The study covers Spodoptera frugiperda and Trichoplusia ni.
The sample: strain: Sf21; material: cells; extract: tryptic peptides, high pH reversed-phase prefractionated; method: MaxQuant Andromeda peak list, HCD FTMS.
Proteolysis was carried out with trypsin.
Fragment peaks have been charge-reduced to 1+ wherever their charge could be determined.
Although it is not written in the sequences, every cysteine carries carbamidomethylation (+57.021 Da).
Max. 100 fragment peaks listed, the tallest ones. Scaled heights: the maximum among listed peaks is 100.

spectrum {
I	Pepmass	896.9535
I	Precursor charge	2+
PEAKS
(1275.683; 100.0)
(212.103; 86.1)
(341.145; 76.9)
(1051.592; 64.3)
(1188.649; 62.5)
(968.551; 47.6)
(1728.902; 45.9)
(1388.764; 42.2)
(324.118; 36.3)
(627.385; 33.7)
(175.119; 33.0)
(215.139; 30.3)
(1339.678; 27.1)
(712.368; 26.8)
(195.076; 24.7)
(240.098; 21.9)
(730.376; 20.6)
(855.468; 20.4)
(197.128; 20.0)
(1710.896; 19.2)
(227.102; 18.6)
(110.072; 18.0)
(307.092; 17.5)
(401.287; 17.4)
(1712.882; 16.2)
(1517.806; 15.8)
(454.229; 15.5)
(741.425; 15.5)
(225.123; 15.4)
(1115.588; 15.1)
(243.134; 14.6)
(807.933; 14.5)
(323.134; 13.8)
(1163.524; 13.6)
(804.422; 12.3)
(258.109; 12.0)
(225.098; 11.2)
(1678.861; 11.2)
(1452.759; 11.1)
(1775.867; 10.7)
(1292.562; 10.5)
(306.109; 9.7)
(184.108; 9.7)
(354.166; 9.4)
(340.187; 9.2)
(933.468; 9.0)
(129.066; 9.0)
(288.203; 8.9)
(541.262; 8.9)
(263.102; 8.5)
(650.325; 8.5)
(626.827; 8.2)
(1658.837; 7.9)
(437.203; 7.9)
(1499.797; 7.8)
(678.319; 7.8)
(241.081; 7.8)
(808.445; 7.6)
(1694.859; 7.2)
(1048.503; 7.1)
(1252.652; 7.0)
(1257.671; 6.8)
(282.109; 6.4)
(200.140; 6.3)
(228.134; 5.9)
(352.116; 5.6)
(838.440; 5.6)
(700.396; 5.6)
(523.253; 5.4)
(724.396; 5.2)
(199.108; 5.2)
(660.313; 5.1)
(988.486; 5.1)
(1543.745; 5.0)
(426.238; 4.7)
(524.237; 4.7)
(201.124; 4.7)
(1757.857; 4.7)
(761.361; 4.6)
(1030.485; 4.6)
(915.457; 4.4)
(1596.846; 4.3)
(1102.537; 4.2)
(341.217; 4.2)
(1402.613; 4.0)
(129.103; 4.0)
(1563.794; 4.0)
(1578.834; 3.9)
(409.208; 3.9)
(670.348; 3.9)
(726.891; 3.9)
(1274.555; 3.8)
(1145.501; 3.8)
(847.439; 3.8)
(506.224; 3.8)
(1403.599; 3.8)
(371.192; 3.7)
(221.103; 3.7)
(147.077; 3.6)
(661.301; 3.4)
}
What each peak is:
110.072 immonium H
175.119 y1
184.108 a2
195.076 b2-NH3
199.108 internal PE-CO
200.140 internal LN-CO
201.124 internal IS
212.103 b2
215.139 internal EI-CO
225.098 internal SH
225.123 internal EI-H2O
227.102 internal PE
228.134 internal LN
243.134 internal EI
288.203 y2
323.134 b3-H2O
324.118 b3-NH3
340.187 internal PEI
341.145 b3
401.287 y3
426.238 a4
437.203 b4-NH3
454.229 b4
523.253 b5-H2O
524.237 b5-NH3
541.262 b5
626.827 y10++
627.385 y5
650.325 a6
660.313 b6-H2O
661.301 b6-NH3
670.348 y11++
678.319 b6
724.396 y6-NH3
726.891 y12++
741.425 y6
761.361 b7-CH4SO
838.440 y7-NH3
855.468 y7
968.551 y8
988.486 b9-CH4SO
1051.592 y9-CH4SO
1115.588 y9
1188.649 y10-CH4SO
1252.652 y10
1275.683 y11-CH4SO
1339.678 y11
1388.764 y12-CH4SO
1452.759 y12
1517.806 y13-CH4SO
1563.794 y13-H2O
1678.861 y14
Sequence: NPEISHM[Oxidation]LNNPELLR
Estimated confidence: 99%
Runners-up: none
Elemental formula: C76H125N23O25S; Calculated mass: 1791.8938 Da; Share of listed intensity explained: 69%; Bond coverage: 13 of 14; Order taken from the database: P11-E12